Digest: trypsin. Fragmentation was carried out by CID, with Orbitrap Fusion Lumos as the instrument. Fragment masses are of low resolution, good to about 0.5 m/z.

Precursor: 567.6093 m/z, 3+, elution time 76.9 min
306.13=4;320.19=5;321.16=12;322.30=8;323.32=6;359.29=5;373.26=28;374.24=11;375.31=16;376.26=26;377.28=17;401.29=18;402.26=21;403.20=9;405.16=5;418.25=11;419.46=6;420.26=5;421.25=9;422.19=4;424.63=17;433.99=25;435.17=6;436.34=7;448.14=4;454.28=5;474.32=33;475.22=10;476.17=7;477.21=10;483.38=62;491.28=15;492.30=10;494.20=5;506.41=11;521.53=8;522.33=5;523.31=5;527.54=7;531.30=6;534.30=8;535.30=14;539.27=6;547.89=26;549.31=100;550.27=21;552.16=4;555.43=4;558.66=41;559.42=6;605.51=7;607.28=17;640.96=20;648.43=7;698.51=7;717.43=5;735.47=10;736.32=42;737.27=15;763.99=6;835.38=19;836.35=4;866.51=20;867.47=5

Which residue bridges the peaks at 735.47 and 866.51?
The gap comes to 131.04. The residue that fits is methionine (M), residue mass 131.04.

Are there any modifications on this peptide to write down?
Yes. Modification list: a TMTpro tag on the N-terminus.

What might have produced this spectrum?
(+304.21)-TLESMVEDADMR
Certainty: 99%

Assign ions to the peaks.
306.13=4 [y2+];320.19=5 [unassigned];321.16=12 [unassigned];322.30=8 [unassigned];323.32=6 [unassigned];359.29=5 [unassigned];373.26=28 [unassigned];374.24=11 [unassigned];375.31=16 [unassigned];376.26=26 [unassigned];377.28=17 [unassigned];401.29=18 [unassigned];402.26=21 [unassigned];403.20=9 [unassigned];405.16=5 [unassigned];418.25=11 [y7++];419.46=6 [unassigned];420.26=5 [unassigned];421.25=9 [y3+];422.19=4 [unassigned];424.63=17 [unassigned];433.99=25 [unassigned];435.17=6 [unassigned];436.34=7 [unassigned];448.14=4 [unassigned];454.28=5 [unassigned];474.32=33 [b6-H2O++ or y4-H2O+];475.22=10 [unassigned];476.17=7 [unassigned];477.21=10 [unassigned];483.38=62 [b6++];491.28=15 [a2+];492.30=10 [unassigned];494.20=5 [unassigned];506.41=11 [unassigned];521.53=8 [unassigned];522.33=5 [unassigned];523.31=5 [unassigned];527.54=7 [unassigned];531.30=6 [unassigned];534.30=8 [unassigned];535.30=14 [unassigned];539.27=6 [unassigned];547.89=26 [b7++];549.31=100 [unassigned];550.27=21 [unassigned];552.16=4 [unassigned];555.43=4 [unassigned];558.66=41 [unassigned];559.42=6 [unassigned];605.51=7 [unassigned];607.28=17 [y5+];640.96=20 [b9++];648.43=7 [unassigned];698.51=7 [unassigned];717.43=5 [b4-H2O+];735.47=10 [b4+];736.32=42 [y6+];737.27=15 [y6+ M+1];763.99=6 [b11++];835.38=19 [y7+];836.35=4 [y7+ M+1];866.51=20 [b5+];867.47=5 [b5+ M+1]